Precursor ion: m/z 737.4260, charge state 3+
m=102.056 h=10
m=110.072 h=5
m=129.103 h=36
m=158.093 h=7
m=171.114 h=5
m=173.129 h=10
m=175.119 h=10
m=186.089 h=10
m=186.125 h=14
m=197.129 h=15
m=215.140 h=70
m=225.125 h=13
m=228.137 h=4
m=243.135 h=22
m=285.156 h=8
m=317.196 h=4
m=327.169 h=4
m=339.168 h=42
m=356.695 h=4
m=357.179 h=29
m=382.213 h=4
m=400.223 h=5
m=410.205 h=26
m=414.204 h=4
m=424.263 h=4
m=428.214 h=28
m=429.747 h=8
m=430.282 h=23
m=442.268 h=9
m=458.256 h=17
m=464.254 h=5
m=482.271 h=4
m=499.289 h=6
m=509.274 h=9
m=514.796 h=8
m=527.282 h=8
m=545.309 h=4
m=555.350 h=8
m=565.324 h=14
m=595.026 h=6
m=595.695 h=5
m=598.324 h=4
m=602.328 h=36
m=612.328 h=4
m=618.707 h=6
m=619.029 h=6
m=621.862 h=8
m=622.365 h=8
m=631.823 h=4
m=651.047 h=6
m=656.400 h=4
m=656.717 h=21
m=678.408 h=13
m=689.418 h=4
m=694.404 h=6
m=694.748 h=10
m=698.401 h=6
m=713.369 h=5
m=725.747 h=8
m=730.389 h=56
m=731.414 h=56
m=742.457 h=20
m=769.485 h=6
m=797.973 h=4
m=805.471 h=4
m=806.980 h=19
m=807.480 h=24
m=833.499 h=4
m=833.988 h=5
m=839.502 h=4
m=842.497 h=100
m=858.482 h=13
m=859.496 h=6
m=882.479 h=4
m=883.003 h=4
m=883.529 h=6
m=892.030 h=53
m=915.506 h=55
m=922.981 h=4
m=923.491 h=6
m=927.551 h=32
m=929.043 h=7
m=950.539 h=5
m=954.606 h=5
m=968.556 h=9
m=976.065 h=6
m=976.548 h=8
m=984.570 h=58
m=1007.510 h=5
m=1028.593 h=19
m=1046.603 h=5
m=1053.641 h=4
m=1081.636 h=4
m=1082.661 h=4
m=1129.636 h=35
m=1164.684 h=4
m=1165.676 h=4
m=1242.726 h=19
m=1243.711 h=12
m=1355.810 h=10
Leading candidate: ELNAVAEKLITLGKQGDLAAR
Reliability: 0.99
Elemental formula: C96H168N28O31; Monoisotopic mass: 2209.2430 Da; Mass error: +5.9 ppm; Species: Acididesulfobacillus acetoxydans
Fragment ions: 102.056 [a1], 158.093 [y1-NH3], 171.114 [internal AV], 175.119 [y1], 186.089 [internal NA], 186.125 [internal GK], 215.140 [a2], 225.125 [b2-H2O], 228.137 [internal LN], 243.135 [b2], 285.156 [internal NAV], 317.196 [y3], 339.168 [b3-H2O], 356.695 [y7-H2O 2+], 357.179 [b3], 400.223 [a4], 410.205 [b4-H2O], 414.204 [internal QGDL], 428.214 [b4], 429.747 [y8 2+], 430.282 [y4], 442.268 [internal AEKL], 458.256 [y9 2+], 499.289 [a5], 509.274 [b5-H2O], 514.796 [y10 2+], 527.282 [b5], 545.309 [y5], 565.324 [y11 2+], 598.324 [b6], 602.328 [y6], 621.862 [y12 2+], 622.365 [y12 2+ 13C], 656.717 [y19 3+], 678.408 [y13 2+], 713.369 [y7-NH3], 730.389 [y7], 731.414 [precursor-H2O 3+], 742.457 [y14 2+], 797.973 [y15-H2O 2+], 806.980 [y15 2+], 807.480 [y15 2+ 13C], 833.499 [y16-H2O 2+], 833.988 [y16-NH3 2+], 842.497 [y16 2+], 858.482 [y8], 882.479 [b17-NH3 2+], 883.529 [y17-NH3 2+], 892.030 [y17 2+], 915.506 [y9], 927.551 [y18 2+], 950.539 [b9-H2O], 968.556 [b9], 976.065 [y19-NH3 2+], 984.570 [y19 2+], 1028.593 [y10], 1053.641 [a10], 1081.636 [b10], 1129.636 [y11], 1164.684 [b11-H2O], 1242.726 [y12], 1355.810 [y13]

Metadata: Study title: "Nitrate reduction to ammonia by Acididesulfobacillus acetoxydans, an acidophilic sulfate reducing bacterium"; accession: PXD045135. The sample derives from Acididesulfobacillus acetoxydans. Digested with trypsin. Fragmentation was carried out by HCD, with Orbitrap Exploris 480 as the instrument.